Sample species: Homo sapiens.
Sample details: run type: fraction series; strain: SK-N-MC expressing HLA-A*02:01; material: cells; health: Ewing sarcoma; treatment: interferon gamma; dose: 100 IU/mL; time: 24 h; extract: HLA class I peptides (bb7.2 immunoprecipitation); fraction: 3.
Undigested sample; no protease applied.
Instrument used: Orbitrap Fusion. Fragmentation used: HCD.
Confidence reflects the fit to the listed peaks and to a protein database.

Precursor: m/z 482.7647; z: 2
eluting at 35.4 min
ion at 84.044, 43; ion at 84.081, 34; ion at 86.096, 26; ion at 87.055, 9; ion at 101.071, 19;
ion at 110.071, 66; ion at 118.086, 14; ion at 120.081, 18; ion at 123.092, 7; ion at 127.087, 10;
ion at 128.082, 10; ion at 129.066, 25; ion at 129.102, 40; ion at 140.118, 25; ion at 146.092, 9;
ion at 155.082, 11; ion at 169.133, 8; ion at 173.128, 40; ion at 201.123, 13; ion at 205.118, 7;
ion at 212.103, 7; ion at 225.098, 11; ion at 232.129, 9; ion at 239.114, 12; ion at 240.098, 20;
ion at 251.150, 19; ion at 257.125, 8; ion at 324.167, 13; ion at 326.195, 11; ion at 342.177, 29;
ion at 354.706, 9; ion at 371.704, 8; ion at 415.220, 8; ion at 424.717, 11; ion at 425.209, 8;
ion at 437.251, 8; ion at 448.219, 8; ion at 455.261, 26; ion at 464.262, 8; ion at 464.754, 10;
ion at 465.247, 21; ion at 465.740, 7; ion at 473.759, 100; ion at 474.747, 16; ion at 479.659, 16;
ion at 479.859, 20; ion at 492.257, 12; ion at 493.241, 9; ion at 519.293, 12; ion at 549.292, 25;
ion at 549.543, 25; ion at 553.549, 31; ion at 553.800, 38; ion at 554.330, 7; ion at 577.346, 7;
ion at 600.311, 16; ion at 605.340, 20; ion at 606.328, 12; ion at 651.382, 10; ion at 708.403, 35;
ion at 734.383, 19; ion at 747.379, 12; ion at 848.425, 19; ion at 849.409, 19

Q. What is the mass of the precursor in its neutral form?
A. 963.515 Da, where the mass equals 2 times (m/z − 1.00728).

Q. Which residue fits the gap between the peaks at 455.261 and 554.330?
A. A gap of 99.069 fits valine (V), residue mass 99.068.

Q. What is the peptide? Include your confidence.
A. QQGPVLHSV - 0.99

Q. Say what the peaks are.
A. 84.044 = immonium Q-17, 86.096 = immonium L/I, 101.071 = a(1), 110.071 = immonium H, 118.086 = y(1), 127.087 = internal-GP-28, 155.082 = internal-GP, 205.118 = y(2), 225.098 = internal-HS, 239.114 = b(2)-18, 240.098 = b(2)-17, 251.150 = internal-LH, 257.125 = b(2), 324.167 = y(3)-18, 326.195 = y(6)^2, 342.177 = y(3), 354.706 = y(7)^2, 371.704 = b(7)-18^2, 415.220 = b(8)-18^2, 437.251 = y(4)-18, 455.261 = y(4), 473.759 = prec-18^2, 492.257 = b(5)-18, 493.241 = b(5)-17, 554.330 = y(5), 605.340 = b(6)-18, 606.328 = b(6)-17, 651.382 = y(6), 708.403 = y(7)

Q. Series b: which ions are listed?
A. b2.

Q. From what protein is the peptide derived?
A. Homeobox protein cut-like 1 (CUX1, P39880), residues 1021 to 1029.

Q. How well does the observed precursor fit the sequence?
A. Calc. m/z 482.7642, error +1.1 ppm.

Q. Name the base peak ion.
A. The ion at m/z 473.759 is prec-18^2, corresponding to the whole peptide after loss of water.